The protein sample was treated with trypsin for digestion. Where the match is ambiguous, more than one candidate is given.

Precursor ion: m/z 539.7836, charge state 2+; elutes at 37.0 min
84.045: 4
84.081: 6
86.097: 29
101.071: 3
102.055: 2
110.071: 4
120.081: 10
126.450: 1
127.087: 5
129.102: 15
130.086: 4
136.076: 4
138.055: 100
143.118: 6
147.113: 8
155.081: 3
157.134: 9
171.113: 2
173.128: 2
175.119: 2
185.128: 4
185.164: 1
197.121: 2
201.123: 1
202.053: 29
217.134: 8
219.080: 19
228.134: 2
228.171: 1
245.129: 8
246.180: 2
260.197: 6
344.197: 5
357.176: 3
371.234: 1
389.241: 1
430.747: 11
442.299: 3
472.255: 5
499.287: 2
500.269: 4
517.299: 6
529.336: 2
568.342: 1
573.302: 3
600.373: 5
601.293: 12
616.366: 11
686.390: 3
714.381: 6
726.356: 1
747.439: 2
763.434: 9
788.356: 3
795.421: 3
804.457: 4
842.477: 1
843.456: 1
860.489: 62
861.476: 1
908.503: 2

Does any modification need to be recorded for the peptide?
Yes, the peptide has oxidation on M2.

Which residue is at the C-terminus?
Residue: lysine (K).

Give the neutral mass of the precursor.
The m/z less the proton mass (1.00728), all multiplied by 2, is 1077.553 Da.

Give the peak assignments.
147.113 -> y1; 260.197 -> y2; 389.241 -> y3; 517.299 -> y4; 616.366 -> y5; 763.434 -> y6; 860.489 -> y7; 430.747 -> y7²⁺; 219.080 -> b2; 129.102 -> y1-H2O; 130.086 -> y1-NH3; 499.287 -> y4-H2O; 500.269 -> y4-NH3; 842.477 -> y7-H2O; 843.456 -> y7-NH3; 155.081 -> b2-CH4SO; 344.197 -> internal PFV; 357.176 -> internal VQE; 472.255 -> internal PFVQ; 714.381 -> internal PFVQEL; 84.045 -> imm. E-H2O; 84.081 -> imm. K-NH3; 86.097 -> imm. L/I; 101.071 -> imm. Q; 102.055 -> imm. E; 120.081 -> imm. F

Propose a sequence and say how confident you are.
AM(+15.99)PFVQELK
Reliability: almost certain, 99%
Further peaks fit a co-eluting peptide: VKTVVGTQGFASPVVK, 3+, precursor 539.65. Ions: 228.171 -> b2; 246.180 -> y2; 442.299 -> y4; 529.336 -> y5; 600.373 -> y6; 747.439 -> y7; 804.457 -> y8